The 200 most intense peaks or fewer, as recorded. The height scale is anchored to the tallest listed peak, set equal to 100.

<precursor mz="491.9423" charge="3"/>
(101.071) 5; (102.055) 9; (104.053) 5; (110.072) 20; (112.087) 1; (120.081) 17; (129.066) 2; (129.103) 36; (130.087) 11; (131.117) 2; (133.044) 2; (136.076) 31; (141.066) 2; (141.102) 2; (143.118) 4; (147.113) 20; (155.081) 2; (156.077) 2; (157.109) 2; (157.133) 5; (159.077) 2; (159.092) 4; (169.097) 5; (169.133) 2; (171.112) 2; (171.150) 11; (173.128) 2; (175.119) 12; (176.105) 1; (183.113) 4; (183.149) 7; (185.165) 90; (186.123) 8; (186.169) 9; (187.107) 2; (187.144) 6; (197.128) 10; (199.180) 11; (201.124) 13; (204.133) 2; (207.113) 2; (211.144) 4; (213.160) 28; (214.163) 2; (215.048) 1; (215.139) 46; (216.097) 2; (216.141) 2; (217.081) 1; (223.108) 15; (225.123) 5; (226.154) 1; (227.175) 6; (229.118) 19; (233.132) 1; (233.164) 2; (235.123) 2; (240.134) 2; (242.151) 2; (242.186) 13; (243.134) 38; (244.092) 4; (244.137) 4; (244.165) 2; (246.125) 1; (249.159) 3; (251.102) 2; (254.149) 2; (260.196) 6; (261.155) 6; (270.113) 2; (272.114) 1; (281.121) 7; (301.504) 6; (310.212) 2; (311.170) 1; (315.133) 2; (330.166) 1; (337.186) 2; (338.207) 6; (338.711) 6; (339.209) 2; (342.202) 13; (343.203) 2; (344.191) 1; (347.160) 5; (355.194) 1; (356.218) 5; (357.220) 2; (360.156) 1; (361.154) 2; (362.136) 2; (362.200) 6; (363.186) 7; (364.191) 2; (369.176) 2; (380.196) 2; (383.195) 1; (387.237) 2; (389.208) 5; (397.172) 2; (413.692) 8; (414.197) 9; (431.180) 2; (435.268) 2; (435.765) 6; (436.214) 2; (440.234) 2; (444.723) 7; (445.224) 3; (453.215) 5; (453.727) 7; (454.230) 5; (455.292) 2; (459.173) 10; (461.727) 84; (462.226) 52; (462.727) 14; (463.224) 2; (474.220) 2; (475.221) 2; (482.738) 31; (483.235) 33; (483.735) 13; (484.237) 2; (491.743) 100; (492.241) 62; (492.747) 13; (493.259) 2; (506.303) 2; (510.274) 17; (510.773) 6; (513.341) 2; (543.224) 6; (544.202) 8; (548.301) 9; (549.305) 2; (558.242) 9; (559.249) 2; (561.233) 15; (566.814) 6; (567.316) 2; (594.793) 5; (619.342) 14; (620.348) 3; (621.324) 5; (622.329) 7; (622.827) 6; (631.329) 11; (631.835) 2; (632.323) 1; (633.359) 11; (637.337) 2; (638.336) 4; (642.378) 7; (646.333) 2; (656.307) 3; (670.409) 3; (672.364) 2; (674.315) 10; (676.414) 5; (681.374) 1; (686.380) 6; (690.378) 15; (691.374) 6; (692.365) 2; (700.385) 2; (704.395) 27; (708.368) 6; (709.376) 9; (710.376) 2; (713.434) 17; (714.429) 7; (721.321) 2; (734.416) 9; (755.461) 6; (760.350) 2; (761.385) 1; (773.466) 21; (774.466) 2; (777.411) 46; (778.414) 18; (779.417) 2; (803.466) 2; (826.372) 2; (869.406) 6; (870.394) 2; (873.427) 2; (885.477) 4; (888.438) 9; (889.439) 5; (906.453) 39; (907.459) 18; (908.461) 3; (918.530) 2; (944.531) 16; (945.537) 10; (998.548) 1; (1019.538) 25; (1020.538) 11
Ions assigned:
mz,ion
102.055,imm E
129.103,y(1)-H2O
130.087,y(1)-NH3
147.113,y(1)
185.165,a(2)
186.169,a(2) 13C
213.160,b(2)
214.163,b(2) 13C
330.166,int LES
338.207,int ELL-H2O
339.209,int ELL-H2O 13C
342.202,b(3)
343.203,b(3) 13C
344.191,int AK[Carbamidomethyl]S
356.218,int ELL
357.220,int ELL 13C
363.186,y(3)
364.191,y(3) 13C
389.208,y(7)(2+)
444.723,y(8)-H2O(2+)
445.224,y(8)-H2O(2+) 13C
453.727,y(8)(2+)
454.230,y(8)(2+) 13C
455.292,b(4)
510.274,y(9)(2+)
510.773,y(9)(2+) 13C
548.301,y(4)
549.305,y(4) 13C
566.814,y(10)(2+)
567.316,y(10)(2+) 13C
619.342,y(5)
620.348,y(5) 13C
622.329,y(11)-H2O(2+)
622.827,y(11)-H2O(2+) 13C
631.329,y(11)(2+)
631.835,y(11)(2+) 13C
672.364,y(6)-H2O
690.378,y(6)
777.411,y(7)
778.414,y(7) 13C
779.417,y(7) 13C2
888.438,y(8)-H2O
889.439,y(8)-H2O 13C
906.453,y(8)
907.459,y(8) 13C
908.461,y(8) 13C2
1019.538,y(9)
1020.538,y(9) 13C
Best candidate: LVELLESAAK[Carbamidomethyl]SEK
Conf.: probable
Also possible: none
Modifications: carbamidomethylation on K10
Precursor mass error: -2.4 ppm
Matched intensity: 31%
Cleavages seen: 10 of 12
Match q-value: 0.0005
Protein's organism: Gallus gallus
Observed mass: 1472.805 Da

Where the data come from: Proteolysis was carried out with trypsin. Recorded with HCD fragmentation (instrument: Q Exactive).